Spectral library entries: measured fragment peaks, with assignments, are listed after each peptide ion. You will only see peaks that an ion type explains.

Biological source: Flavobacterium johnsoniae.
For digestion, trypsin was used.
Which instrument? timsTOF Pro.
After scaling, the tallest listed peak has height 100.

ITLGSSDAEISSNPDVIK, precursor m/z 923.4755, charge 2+
(260.195, 3) y2 | (357.248, 2) a4 | (385.240, 3) b4 | (472.271, 7) b5 | (571.341, 20) y5
(674.336, 3) b7 | (685.385, 8) y6 | (727.358, 5) b8-H2O | (745.365, 5) b8 | (772.425, 4) y7
(859.443, 12) y8 | (866.934, 4) y17^2 | (874.407, 9) b9 | (914.469, 10) prec-H2O^2 | (969.477, 4) b10-H2O
(972.533, 13) y9 | (987.502, 4) b10 | (1074.535, 3) b11 | (1101.592, 9) y10 | (1275.611, 2) b13
(1374.689, 2) y13 | (1631.818, 14) y16 | (1845.947, 100) prec
Estimated probability: 0.99

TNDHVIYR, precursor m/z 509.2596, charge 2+
(216.098, 1) b2 | (253.092, 3) int DH | (321.155, 3) y2-NH3 | (393.202, 2) y6-NH3^2 | (450.172, 1) b4-H2O
(451.158, 4) b4-NH3 | (451.267, 29) y3 | (458.734, 4) y7^2 | (468.180, 6) b4 | (500.257, 2) prec-H2O^2
(539.260, 5) a5 | (550.334, 42) y4 | (567.248, 11) b5 | (663.314, 2) b6-NH3 | (680.327, 2) b6
(687.392, 21) y5 | (802.423, 38) y6 | (899.444, 7) y7-NH3 | (1017.512, 100) prec
Estimated probability: 0.99

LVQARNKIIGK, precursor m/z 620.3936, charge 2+
(317.218, 3) y3 | (405.744, 1) b7^2 | (430.309, 1) y4 | (509.822, 3) b9-H2O^2 | (664.374, 1) b6-H2O
(810.484, 6) b7 | (923.569, 13) b8 | (1027.638, 3) y9 | (1036.648, 5) b9 | (1126.693, 2) y10
(1239.778, 100) prec
Estimated probability: 0.90

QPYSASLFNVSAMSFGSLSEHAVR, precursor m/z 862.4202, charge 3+
(262.120, 10) int FN | (361.185, 7) a3 | (459.189, 24) b4-NH3 | (530.226, 20) b5-NH3 | (551.787, 6) y10^2
(611.325, 8) y5 | (616.270, 16) b6-H2O | (698.357, 46) y6 | (729.355, 8) b7-H2O | (731.337, 7) y14-NH3^2
(811.438, 6) y7 | (846.414, 14) y16^2 | (898.467, 13) y8 | (955.490, 28) y9 | (976.495, 21) y18^2
(990.455, 12) b9-H2O | (1102.569, 19) y10 | (1189.590, 30) y11 | (1247.608, 6) b12-H2O | (1320.634, 13) y12
(1838.893, 61) y17 | (2039.006, 100) y19 | (2110.043, 43) y20 | (2197.065, 30) y21 | (2360.144, 12) y22
(2585.241, 33) prec
Estimated probability: 0.99